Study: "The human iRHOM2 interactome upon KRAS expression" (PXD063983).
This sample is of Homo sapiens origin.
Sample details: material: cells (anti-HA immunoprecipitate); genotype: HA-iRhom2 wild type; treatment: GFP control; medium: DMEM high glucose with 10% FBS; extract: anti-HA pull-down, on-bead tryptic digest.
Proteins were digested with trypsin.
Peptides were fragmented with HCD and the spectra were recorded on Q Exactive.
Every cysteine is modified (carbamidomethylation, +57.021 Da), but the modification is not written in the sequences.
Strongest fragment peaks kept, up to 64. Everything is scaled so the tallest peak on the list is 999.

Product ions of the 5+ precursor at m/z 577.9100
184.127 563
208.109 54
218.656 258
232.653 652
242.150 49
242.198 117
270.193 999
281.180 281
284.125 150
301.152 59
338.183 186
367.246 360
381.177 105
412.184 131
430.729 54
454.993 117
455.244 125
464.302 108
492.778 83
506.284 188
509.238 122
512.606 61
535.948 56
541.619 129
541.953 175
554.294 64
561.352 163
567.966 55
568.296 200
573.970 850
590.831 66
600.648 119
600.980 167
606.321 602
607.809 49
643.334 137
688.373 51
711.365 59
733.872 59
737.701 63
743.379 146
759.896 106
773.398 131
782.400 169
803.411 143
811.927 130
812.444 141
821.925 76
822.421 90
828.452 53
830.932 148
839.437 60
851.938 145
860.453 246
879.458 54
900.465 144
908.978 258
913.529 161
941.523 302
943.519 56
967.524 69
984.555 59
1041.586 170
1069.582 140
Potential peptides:
1. RLPPPPPGEQPPSGSGHGRPPGARPPHR	90%
Modifications: none; Formula: C126H197N45O34; Calculated monoisotopic mass: 2884.5070 Da; Share of listed intensity explained: 73%; Bond coverage: 12 of 27; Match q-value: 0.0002; Observed mass: 2884.514 Da
Fragment matches: 506.28: y4+, 984.56: y9+, 492.78: y9++, 512.61: y15+++, 811.93: y16++, 541.62: y16+++, 860.45: y17++, 573.97: y17+++, 908.98: y18++, 606.32: y18+++, 743.38: y22+++, 270.19: b2+, 367.25: b3+, 184.13: b3++, 464.30: b4+, 232.65: b4++, 561.35: b5+, 281.18: b5++, 941.52: b9+, 1069.58: b10+, 967.52: y9-NH3+, 590.83: y11-NH3++, 759.90: y15-NH3++, 803.41: y16-NH3++, 851.94: y17-NH3++, 900.47: y18-NH3++, 242.20: a2+, 913.53: a9+, 1041.59: a10+, 284.13: internal-PGE, 381.18: internal-PPGE, 412.18: internal-PGEQ, 509.24: internal-PPGEQ, 541.95: y16+++ iso1